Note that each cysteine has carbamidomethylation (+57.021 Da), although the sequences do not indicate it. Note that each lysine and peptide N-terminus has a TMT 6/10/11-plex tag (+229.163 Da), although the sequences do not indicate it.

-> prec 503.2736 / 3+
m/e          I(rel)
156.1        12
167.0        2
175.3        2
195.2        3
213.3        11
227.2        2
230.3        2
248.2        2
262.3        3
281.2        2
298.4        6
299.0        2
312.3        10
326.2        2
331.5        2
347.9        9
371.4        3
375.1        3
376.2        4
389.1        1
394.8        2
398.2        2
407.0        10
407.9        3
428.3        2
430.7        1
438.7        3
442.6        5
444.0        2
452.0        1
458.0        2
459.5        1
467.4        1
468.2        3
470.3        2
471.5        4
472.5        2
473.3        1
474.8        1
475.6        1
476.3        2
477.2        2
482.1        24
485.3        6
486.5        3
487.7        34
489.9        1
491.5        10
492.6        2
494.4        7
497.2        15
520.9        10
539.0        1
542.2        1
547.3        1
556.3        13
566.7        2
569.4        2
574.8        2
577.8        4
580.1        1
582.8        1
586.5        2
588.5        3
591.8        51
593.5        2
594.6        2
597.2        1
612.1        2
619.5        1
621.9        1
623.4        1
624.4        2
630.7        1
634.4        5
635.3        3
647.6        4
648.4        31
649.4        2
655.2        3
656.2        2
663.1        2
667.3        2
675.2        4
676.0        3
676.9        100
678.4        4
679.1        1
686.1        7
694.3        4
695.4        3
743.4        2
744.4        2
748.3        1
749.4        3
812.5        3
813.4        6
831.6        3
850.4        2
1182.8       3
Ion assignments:
| m/z | ion |
|---|---|
| 156.1 | y(1) |
| 213.3 | y(2) |
| 468.2 | y(5) |
| 371.4 | b(4)^2 |
| 812.5 | b(5) |
| 407.0 | b(5)^2 |
| 520.9 | b(7)^2 |
| 556.3 | b(8)^2 |
| 591.8 | b(9)^2 |
| 648.4 | b(10)^2 |
| 676.9 | b(11)^2 |
| 678.4 | y(7)-18 |
| 497.2 | y(10)^2 or b(2)-18 |
Peptide call: ERPEAVEAALGH
Conf.: almost certain
Modified residues: only the fixed ones
Formula: C62[13C]4H107N18[15N]O21
Calculated mass: 1506.7993 Da
Precursor error: -0.2 ppm
Explained intensity: 48%
Bond coverage: 7 of 11
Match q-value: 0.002
From protein: PPM-type phosphatase domain-containing protein (PAPYR_430, A0ABQ8UVP2)
Residues: 368-379
Peptide ends: one end was not made by the enzyme
Order not shown by the fragments: E1-E4, V6-E7

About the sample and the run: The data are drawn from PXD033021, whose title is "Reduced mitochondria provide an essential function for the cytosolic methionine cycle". Organism of origin: Paratrimastix pyriformis. Sample details: material: cells; tmt channels: differential centrifugation subcellular fractions (LOPIT). Digestion was done with trypsin. Acquisition details: instrument Orbitrap Fusion, fragmentation CID. Fragment m/z values are accurate only to about 0.5.